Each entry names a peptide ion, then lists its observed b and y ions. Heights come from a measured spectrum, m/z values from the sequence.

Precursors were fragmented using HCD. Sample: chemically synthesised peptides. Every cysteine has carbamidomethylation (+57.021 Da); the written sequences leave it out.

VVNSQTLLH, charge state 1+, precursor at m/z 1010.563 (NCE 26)
156.077		268 "y1+"
199.144		26 "b2+"
269.161		284 "y2+"
313.187		95 "b3+"
382.245		335 "y3+"
400.219		81 "b4+"
483.293		555 "y4+"
528.278		216 "b5+"
629.325		617 "b6+"
698.383		312 "y6+"
742.409		999 "b7+"
812.426		383 "y7+"
855.493		815 "b8+"
911.495		67 "y8+"

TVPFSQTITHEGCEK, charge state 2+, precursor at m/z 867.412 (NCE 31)
201.123		76 "b2+"
493.208		93 "y4+"
622.250		78 "y5+"
645.293		125 "y11++"
718.827		91 "y12++"
759.309		105 "y6+"
767.354		999 "y13++"
860.357		203 "y7+"
973.441		98 "y8+"
1074.488		194 "y9+"
1202.547		64 "y10+"
1289.579		236 "y11+"
1436.647		51 "y12+"
1533.700		181 "y13+"

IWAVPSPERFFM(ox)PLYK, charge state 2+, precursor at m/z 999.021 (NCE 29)
147.113		74 "y1+"
300.171		423 "b2+"
310.176		198 "y2+"
371.208		999 "b3+"
470.276		159 "b4+"
520.313		229 "y4+"
667.348		22 "y5+"
739.368		29 "b12++"
764.387		316 "y12++"
813.921		98 "y13++"
814.417		69 "y6+"
844.437		35 "b14++"
849.440		90 "y14++"
925.969		28 "b15++"
942.479		80 "y15++"
1117.586		25 "y8+"
1330.694		35 "b11+"
1343.682		39 "y10+"
1477.730		165 "b12+"
1527.766		594 "y12+"
1626.835		44 "y13+"
1687.866		62 "b14+"
1697.872		65 "y14+"
1850.930		20 "b15+"

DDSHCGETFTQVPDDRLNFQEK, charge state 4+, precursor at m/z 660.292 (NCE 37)
147.113		402 "y1+"
231.061		47 "b2+"
276.155		115 "y2+"
421.211		170 "y10+++"
451.651		59 "b8++"
455.152		199 "b4+"
467.759		51 "y7++"
525.272		524 "y8++"
551.282		68 "y4+"
575.709		79 "b10++"
582.786		122 "y9++"
615.183		129 "b5+"
631.312		999 "y10++"
672.204		84 "b6+"
680.846		292 "y11++"
778.409		59 "y6+"
795.400		72 "y13++"
801.247		325 "b7+"
902.294		222 "b8+"
1049.363		77 "b9+"
1261.617		372 "y10+"
1360.686		47 "y11+"

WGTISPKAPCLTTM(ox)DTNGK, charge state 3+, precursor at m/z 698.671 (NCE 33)
147.113		217 "y1+"
204.134		360 "y2+"
244.108		759 "b2+"
318.177		312 "y3+"
345.156		716 "b3+"
391.671		236 "y7++"
419.225		591 "y4+"
534.252		431 "y5+"
627.279		608 "y11++"
662.797		192 "y12++"
681.287		558 "y6+"
726.845		89 "y13++"
775.371		856 "y14++"
782.335		788 "y7+"
818.887		725 "y15++"
841.457		179 "b8+"
875.429		300 "y16++"
883.383		956 "y8+"
925.953		94 "y17++"
954.464		524 "y18++"
996.467		377 "y9+"
1098.540		196 "b10+"
1156.497		97 "y10+"
1253.550		999 "y11+"
1324.587		331 "y12+"

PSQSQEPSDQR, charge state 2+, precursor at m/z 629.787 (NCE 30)
185.092		59 "b2+"
303.178		817 "y2+"
313.151		216 "b3+"
602.289		999 "y5+"
657.284		184 "b6+"
731.332		251 "y6+"
859.390		205 "y7+"
946.422		500 "y8+"
956.396		291 "b9+"
1074.481		250 "y9+"
1161.513		203 "y10+"

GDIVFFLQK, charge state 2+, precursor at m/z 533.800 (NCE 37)
147.113		284 "y1+"
173.056		294 "b2+"
275.171		696 "y2+"
286.140		999 "b3+"
341.700		8 "y5++"
385.208		68 "b4+"
388.255		772 "y3+"
391.234		5 "y6++"
532.277		13 "b5+"
535.324		563 "y4+"
679.345		3 "b6+"
682.392		942 "y5+"
781.461		493 "y6+"
894.545		34 "y7+"

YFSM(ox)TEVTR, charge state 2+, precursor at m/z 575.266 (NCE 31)
175.119		72 "y1+"
276.167		89 "y2+"
303.166		2 "y5++"
311.139		238 "b2+"
375.235		118 "y3+"
376.684		34 "y6++"
398.171		62 "b3+"
420.200		63 "y7++"
493.734		68 "y8++"
504.278		149 "y4+"
545.206		6 "b4+"
605.325		414 "y5+"
752.361		165 "y6+"
839.393		999 "y7+"
986.461		145 "y8+"

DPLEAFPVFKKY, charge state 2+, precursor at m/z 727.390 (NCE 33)
182.081		52 "y1+"
213.087		965 "b2+"
310.176		742 "y2+"
326.171		937 "b3+"
391.234		44 "y6++"
438.271		441 "y3+"
455.214		944 "b4+"
464.768		21 "y7++"
500.287		11 "y8++"
526.251		999 "b5+"
564.808		42 "y9++"
585.340		337 "y4+"
621.350		70 "y10++"
636.853		32 "b11++"
669.876		443 "y11++"
673.319		365 "b6+"
684.408		45 "y5+"
770.372		31 "b7+"
781.461		883 "y6+"
869.440		44 "b8+"
928.529		383 "y7+"
999.566		406 "y8+"
1016.509		30 "b9+"
1128.609		388 "y9+"
1144.604		9 "b10+"
1241.693		117 "y10+"

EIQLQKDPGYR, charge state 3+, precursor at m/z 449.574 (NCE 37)
175.119		123 "y1+"
243.134		7 "b2+"
246.632		53 "y4++"
338.182		29 "y2+"
368.193		13 "y6++"
371.193		4 "b3+"
395.204		117 "y3+"
432.222		29 "y7++"
488.764		2 "y8++"
492.257		999 "y4+"
607.283		46 "y5+"
735.378		32 "y6+"
863.437		24 "y7+"
976.521		3 "y8+"

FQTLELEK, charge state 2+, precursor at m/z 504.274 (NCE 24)
147.113		43 "y1+"
276.134		497 "b2+"
276.155		33 "y2+"
316.187		2 "y5++"
366.711		3 "y6++"
377.182		49 "b3+"
389.239		53 "y3+"
430.740		47 "y7++"
490.266		5 "b4+"
518.282		60 "y4+"
619.309		8 "b5+"
631.366		114 "y5+"
732.414		999 "y6+"
860.472		80 "y7+"

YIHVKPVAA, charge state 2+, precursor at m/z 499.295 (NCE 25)
161.092		115 "y2+"
277.155		78 "b2+"
357.213		61 "y4+"
361.221		999 "y7++"
414.214		199 "b3+"
417.763		95 "y8++"
419.253		123 "b7++"
454.771		237 "b8++"
485.308		94 "y5+"
513.282		76 "b4+"
584.377		171 "y6+"
641.377		30 "b5+"
721.436		299 "y7+"
837.498		111 "b7+"
908.535		28 "b8+"